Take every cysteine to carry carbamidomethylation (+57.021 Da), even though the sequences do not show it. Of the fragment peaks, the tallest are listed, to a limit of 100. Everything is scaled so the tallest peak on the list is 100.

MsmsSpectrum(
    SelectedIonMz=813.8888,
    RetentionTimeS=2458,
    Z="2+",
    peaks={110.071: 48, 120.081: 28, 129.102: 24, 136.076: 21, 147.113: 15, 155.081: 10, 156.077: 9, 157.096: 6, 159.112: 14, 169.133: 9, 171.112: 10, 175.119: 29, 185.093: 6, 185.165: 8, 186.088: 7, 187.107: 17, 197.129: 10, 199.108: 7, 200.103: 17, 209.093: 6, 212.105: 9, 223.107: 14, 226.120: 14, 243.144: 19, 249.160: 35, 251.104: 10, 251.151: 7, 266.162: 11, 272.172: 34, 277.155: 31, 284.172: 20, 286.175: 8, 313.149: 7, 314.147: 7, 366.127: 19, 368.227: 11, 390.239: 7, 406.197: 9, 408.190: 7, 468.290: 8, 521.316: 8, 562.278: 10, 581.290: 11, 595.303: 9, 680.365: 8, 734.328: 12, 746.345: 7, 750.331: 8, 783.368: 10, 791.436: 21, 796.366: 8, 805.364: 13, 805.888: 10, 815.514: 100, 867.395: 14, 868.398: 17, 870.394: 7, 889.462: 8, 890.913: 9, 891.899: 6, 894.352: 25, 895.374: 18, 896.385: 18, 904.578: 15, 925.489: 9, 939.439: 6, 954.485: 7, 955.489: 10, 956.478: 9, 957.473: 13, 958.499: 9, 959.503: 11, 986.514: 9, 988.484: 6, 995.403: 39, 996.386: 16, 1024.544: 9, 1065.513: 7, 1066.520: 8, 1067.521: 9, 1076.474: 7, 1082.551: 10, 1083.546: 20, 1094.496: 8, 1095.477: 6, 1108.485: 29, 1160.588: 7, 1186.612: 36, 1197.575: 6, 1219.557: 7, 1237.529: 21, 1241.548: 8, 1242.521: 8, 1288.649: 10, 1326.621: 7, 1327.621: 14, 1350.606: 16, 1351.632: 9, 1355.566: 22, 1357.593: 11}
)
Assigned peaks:
- y1 +R, 175.12
- y4 +QVC, 562.28
- y6 +GD, 734.33
- y7 +C, 894.35
- y8 +T, 995.40
- y9 +L, 1108.49
- y10 +E, 1237.53
- y11 +L, 1350.61
- b2 +LY, 277.16
- b3 +L, 390.24
- a2, 249.16
- precursor-NH3 2+, 805.36
- internal-YLE, 406.20
- imm(Y), 136.08
Peptide matches:
* LYLELTCGDQVCR: near certain, 99%
Mods: only the fixed ones | Elemental formula: C68H111N19O23S2 | Explained intensity: 21% | Backbone bonds with an ion: 8 of 12

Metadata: The sample material stems from Bos taurus. Experimental condition: strain: Holstein; material: rumen epithelium. Cleaved with trypsin. Fragmentation by HCD; spectra measured on Q Exactive HF.